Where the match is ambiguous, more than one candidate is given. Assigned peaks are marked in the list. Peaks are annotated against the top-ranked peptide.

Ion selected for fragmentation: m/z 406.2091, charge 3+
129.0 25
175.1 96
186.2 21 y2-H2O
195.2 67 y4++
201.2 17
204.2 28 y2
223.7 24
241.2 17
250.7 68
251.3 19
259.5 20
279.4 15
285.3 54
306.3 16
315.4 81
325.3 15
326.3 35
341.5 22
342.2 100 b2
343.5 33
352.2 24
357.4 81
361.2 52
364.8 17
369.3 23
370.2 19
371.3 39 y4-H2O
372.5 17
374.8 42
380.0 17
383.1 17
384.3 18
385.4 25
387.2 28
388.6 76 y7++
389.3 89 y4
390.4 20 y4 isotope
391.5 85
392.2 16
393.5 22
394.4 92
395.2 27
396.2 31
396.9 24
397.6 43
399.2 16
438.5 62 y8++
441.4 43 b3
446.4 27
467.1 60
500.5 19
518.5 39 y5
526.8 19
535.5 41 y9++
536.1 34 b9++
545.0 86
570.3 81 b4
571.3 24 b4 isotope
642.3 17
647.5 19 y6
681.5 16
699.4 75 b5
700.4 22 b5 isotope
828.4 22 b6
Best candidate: FH(cam)VEEEGKGK - 55% or (cam)-FHVEEEGKGK - 20%

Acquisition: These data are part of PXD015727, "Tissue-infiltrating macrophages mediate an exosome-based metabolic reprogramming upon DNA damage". The biological material was derived from Mus musculus. Conditions of this sample: run type: fraction series; material: bone marrow-derived macrophage conditioned medium; medium: serum-free medium; time: 24 hours culture; extract: SDS-PAGE gel slices, in-gel trypsin digest. Digest: trypsin. Measured on LTQ Orbitrap. Fragment m/z values are accurate only to about 0.5.